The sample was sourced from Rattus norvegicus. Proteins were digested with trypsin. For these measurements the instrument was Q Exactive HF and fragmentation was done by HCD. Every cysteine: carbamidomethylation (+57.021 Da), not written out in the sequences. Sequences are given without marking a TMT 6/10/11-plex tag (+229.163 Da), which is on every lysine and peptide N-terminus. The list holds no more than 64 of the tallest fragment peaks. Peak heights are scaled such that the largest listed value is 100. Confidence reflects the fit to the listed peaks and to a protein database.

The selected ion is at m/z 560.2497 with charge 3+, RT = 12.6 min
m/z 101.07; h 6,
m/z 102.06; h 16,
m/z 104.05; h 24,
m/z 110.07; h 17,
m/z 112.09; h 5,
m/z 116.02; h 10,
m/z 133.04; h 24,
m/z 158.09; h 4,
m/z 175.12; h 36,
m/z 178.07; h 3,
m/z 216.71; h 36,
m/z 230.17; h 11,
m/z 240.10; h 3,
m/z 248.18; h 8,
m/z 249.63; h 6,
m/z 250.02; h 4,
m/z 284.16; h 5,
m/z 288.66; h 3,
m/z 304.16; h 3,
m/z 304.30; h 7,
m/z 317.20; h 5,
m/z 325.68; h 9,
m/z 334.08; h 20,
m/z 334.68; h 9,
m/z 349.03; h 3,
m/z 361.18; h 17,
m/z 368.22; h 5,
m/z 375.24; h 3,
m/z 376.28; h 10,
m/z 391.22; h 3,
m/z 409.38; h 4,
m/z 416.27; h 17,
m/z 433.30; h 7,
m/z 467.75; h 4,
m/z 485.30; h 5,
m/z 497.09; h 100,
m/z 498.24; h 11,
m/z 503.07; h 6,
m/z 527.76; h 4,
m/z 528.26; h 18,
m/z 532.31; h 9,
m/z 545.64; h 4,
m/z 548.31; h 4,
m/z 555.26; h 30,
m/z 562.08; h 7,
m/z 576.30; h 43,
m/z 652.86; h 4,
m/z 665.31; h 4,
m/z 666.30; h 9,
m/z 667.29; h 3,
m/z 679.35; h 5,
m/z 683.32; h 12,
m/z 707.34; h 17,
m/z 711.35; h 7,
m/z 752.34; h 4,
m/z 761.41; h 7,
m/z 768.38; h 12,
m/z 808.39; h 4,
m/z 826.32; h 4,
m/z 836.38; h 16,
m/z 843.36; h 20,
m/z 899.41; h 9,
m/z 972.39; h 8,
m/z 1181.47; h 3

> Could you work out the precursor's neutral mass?
The m/z less the proton mass (1.00728), all multiplied by 3, is 1677.727 Da.

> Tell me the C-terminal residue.
That is arginine (R).

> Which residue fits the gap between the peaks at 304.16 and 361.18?
The match is glycine (G): gap 57.02, residue mass 57.02.

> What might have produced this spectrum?
SVCMECQGHGER
Conf.: 99%

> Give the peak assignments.
101.07	immonium Q
102.06	immonium E
104.05	immonium M
110.07	immonium H
112.09	immonium R-NH3
133.04	immonium C(cam)
158.09	y1-NH3
175.12	y1
230.17	intact tag
249.63	y4++
304.16	y2
317.20	b1
361.18	y3
416.27	b2
498.24	y4
548.31	a3
555.26	y5
576.30	b3
665.31	y6-H2O
666.30	y6-NH3
679.35	a4
683.32	y6
707.34	b4
808.39	a5
826.32	y7-NH3
836.38	b5
843.36	y7
972.39	y8

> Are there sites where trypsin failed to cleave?
Count: 0.